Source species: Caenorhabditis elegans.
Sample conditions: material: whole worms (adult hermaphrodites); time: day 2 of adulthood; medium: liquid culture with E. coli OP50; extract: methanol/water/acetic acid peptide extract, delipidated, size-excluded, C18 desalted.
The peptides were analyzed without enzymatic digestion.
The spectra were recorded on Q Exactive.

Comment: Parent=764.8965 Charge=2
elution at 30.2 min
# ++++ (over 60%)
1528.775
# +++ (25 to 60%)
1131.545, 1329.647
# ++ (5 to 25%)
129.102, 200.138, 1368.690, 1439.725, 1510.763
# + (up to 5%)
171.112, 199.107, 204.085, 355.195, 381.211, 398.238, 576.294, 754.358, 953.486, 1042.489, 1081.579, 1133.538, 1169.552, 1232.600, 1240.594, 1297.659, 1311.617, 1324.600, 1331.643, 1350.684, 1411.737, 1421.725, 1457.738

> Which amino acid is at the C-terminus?
A (alanine).

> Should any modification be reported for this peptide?
Modifications to report: none.

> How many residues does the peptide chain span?
A total of 15 residues.

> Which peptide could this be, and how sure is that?
AKPTPTEEVKSEAAA, confident, 99%

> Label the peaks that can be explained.
1528.775	p
1329.647	y(13)
1131.545	y(11)
1439.725	b(14)
200.138	b(2)
1368.690	b(13)
1457.738	y(14)
199.107	internal PT
1232.600	y(12)
1297.659	b(12)
398.238	b(4)
1411.737	a(14)
171.112	internal PT-CO
1350.684	b(13)-H2O
953.486	b(9)
1421.725	b(14)-H2O
381.211	b(4)-NH3
1081.579	b(10)
576.294	y(6)

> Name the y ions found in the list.
y6, y11, y12, y13 and y14.

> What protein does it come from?
PERMeable eggshell (perm-4, O44144), residues 18 to 32.

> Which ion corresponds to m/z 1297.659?
The peak at m/z 1297.659 is the ion b(12), which here means the first 12 residues (AKPTPTEEVKSE), charge 1+.

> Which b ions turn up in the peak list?
b2, b4, b9, b10, b12, b13 and b14.